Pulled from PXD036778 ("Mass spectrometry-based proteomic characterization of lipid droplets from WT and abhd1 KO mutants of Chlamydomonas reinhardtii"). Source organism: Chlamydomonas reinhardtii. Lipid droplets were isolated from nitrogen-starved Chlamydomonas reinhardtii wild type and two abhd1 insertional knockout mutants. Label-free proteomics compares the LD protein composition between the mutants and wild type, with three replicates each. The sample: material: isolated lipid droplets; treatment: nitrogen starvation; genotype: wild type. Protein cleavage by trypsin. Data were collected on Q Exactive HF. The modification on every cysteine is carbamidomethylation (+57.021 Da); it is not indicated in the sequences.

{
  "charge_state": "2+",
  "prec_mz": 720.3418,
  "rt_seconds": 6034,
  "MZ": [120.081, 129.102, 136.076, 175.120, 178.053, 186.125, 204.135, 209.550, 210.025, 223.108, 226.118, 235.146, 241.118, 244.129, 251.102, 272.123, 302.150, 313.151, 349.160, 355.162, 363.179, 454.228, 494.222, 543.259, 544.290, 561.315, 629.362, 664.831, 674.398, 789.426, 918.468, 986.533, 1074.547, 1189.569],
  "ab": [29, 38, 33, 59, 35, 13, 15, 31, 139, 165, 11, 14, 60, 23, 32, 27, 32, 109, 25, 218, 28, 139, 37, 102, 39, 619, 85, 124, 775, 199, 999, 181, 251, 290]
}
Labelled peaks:
175.12	y1 +R
561.32	y5
674.40	y6 +I
789.43	y7 +D
918.47	y8 +E
1074.55	y10 +GV
251.10	b2 +SY
544.29	y5-17
223.11	a2
272.12	int DGV
120.08	immonium F
136.08	immonium Y
Candidates, best first:
  SYDGVEDIPAAFR - very high
Molecular formula: C64H94N16O22
Calculated mass: 1438.6729 Da
Backbone bonds with an ion: 7 of 12
Protein match: Mitochondrial import inner membrane translocase subunit TIM50 (CHLRE_12g505950v5, A0A2K3D2X2)
Species: Chlamydomonas reinhardtii
Precursor neutral mass: 1438.669 Da
Stretches of unproven order: S1-Y2, G4-V5, P9-F12